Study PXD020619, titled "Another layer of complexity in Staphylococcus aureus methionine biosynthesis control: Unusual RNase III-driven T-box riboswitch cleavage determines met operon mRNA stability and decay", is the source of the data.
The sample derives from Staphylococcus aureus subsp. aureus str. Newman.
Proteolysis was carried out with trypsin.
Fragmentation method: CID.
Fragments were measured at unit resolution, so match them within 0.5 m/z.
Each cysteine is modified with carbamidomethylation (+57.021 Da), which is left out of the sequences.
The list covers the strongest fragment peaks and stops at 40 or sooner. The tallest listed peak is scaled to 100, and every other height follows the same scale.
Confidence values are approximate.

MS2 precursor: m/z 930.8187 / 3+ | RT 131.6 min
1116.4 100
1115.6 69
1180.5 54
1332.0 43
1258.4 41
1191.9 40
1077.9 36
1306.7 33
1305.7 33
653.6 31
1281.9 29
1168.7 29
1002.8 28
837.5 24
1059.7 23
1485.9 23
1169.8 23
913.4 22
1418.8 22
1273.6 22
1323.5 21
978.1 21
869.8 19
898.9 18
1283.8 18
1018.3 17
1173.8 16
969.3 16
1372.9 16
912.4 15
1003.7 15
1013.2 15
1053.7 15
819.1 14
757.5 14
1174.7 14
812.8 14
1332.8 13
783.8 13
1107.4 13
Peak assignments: 653.6: y11 2+, 757.5: b7, 783.8: y13 2+, 819.1: y14 2+, 837.5: y7, 869.8: b16 2+, 1013.2: b19 2+, 1053.7: y9, 1077.9: b20 2+, 1115.6: y20 2+, 1168.7: y10, 1169.8: y10 iso1, 1180.5: y21 2+, 1191.9: b22 2+, 1258.4: y23 2+, 1273.6: b23 2+, 1305.7: y11, 1306.7: y11 iso1, 1332.0: y24 2+, 1372.9: b13, 1418.8: y12, 1485.9: b14
Top hit: KFGVEPVVAINAFIHDTDAEVEYVK
ID confidence: 0.99
Modified residues: none
Chemical formula: C129H196N30O39
Calculated mass: 2789.4276 Da
Matched intensity: 60%
Backbone bonds with an ion: 16 of 24
Protein: Formate--tetrahydrofolate ligase (fhs, A6QHR5)